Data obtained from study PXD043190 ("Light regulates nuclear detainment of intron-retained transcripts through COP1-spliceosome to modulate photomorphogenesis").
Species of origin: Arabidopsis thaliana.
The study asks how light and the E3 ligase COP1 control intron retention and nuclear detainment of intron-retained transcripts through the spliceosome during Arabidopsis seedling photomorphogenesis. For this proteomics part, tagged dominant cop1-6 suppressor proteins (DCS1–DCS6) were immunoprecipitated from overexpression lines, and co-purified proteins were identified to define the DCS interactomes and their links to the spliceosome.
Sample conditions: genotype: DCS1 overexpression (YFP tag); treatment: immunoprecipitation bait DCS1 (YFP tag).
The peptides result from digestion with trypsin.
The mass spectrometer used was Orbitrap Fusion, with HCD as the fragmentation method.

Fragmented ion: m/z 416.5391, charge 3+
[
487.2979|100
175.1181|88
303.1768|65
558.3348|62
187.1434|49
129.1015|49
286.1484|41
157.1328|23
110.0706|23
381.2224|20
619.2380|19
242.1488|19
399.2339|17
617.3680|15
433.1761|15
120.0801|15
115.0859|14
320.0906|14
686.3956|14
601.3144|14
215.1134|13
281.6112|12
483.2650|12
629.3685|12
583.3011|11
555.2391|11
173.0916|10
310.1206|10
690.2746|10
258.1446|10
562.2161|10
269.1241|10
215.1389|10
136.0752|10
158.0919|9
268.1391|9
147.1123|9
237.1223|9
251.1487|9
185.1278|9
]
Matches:
  IGDM(ox)EGAAAIQR (prob. 99%)
PTMs: oxidation on M4
Molecular formula: C50H86N16O19S
Error: -1.7 ppm
Intensity explained: 62%
Backbone bonds with an ion: 7 of 11
Assigned peaks: 157.1328 = int. AI-CO; 158.0919 = y1-NH3; 175.1181 = y1; 185.1278 = int. AI; 242.1488 = int. IQ; 258.1446 = a3; 286.1484 = y2-NH3; 303.1768 = y2; 320.0906 = int. GDM(ox); 399.2339 = y3-NH3; 433.1761 = b4; 487.2979 = y4; 555.2391 = b6-CH4SO; 558.3348 = y5; 562.2161 = b5; 619.2380 = b6; 629.3685 = y6; 686.3956 = y7; 690.2746 = b7